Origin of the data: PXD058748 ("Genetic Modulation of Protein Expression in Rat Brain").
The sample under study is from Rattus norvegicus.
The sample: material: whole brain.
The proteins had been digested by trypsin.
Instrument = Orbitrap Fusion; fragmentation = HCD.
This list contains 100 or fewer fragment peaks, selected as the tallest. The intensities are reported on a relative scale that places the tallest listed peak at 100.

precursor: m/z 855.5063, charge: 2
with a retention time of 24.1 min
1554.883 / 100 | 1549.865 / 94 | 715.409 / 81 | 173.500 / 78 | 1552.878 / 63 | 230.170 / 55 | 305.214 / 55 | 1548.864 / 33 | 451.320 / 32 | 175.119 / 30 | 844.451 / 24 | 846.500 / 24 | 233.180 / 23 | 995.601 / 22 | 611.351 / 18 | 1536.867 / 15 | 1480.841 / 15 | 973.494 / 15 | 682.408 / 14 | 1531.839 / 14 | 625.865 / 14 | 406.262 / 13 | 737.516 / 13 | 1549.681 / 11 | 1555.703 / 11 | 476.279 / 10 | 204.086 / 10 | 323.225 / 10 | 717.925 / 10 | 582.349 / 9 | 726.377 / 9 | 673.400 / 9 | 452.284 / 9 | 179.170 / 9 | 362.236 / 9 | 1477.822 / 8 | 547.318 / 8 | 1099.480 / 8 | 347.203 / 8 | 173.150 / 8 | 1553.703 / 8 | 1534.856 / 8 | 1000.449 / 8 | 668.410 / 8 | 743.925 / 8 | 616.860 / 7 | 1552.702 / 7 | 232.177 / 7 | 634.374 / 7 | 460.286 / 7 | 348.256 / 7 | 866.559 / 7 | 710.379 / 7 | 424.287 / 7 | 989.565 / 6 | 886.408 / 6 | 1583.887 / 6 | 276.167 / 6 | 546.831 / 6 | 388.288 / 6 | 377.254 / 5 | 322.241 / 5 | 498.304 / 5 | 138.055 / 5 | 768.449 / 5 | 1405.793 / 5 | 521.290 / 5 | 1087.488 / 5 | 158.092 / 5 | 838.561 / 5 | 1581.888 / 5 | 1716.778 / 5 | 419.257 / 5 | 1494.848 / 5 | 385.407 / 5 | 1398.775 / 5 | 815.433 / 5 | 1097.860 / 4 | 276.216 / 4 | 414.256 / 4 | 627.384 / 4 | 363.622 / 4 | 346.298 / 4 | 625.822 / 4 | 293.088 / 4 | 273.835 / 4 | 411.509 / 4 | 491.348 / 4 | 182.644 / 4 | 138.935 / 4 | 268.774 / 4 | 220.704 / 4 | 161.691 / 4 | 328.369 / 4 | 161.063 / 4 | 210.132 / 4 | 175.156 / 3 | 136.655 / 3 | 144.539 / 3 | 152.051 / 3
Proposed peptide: [TMTpro]-K[TMTpro]EEPASLATR 99%
Mods: a TMTpro tag on the N-terminus and a TMTpro tag on K1; Elemental formula: C62[13C]14H130N16[15N]4O23; Intensity explained: 29%; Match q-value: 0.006; Protein: RAS protein activator like 1 (Rasal1, D3ZHY9); Location: 576-585; Organism: Rattus norvegicus; Neutral mass: 1708.998 Da
Ion assignments:
| m/z | ion |
|---|---|
| 715.409 | y7 |
| 305.214 | cleaved tag |
| 175.119 | y1 |
| 844.451 | y8 |
| 846.500 | precursor-H2O(2+) |
| 995.601 | b3 |
| 973.494 | y9 |
| 682.408 | b7(2+) |
| 625.865 | b6(2+) |
| 737.516 | b1 |
| 717.925 | b8(2+) |
| 582.349 | b5(2+) |
| 673.400 | b7-H2O(2+) |
| 547.318 | y5 |
| 347.203 | y3 |
| 616.860 | b6-H2O(2+) |
| 460.286 | y4 |
| 866.559 | b2 |
| 276.167 | y2 |
| 768.449 | b9(2+) |
| 158.092 | y1-NH3 |
| 838.561 | a2 |
Looks chimeric with: [TMTpro]-GNSFNC[Carbamidomethyl]DC[Carbamidomethyl]K[TMTpro] (2+, m/z 855.41): y1 451.320, b2 476.279, y2 611.351, b4 710.379, y3 726.377, y4 886.408, y5 1000.449, b7 1099.480